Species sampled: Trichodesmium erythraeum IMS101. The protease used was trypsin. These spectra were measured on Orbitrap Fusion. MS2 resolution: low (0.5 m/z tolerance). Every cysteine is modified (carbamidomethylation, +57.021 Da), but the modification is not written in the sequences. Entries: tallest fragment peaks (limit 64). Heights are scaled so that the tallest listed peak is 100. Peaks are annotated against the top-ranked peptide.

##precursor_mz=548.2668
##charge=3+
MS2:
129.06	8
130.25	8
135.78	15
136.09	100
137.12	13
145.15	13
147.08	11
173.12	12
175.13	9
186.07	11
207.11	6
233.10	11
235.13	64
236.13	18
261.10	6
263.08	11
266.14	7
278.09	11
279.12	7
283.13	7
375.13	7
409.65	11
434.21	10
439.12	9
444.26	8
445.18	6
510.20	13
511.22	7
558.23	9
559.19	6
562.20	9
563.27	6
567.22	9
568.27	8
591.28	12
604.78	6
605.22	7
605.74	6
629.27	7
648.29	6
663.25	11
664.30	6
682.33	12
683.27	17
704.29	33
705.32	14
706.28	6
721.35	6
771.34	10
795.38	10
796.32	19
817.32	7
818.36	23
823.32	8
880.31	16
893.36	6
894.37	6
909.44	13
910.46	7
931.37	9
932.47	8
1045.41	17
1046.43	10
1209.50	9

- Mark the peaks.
  y1 at 147.08 | y3 at 439.12 | y4 at 510.20 | y6 at 704.29 | y7 at 817.32 | y7++ at 409.65 | y8 at 931.37 | y9 at 1045.41 | y10++ at 605.22 | b2 at 263.08 | b10++ at 567.22 | y1-H2O at 129.06 | y5-H2O at 629.27 | b10-H2O++ at 558.23 | a2 at 235.13 | immonium Y at 136.09 | y6 iso1 at 705.32 | y9 iso1 at 1046.43

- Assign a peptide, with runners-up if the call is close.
  YVTAYNNLGHAYEK
Est. probability: 99%

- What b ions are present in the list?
  b2 and b10.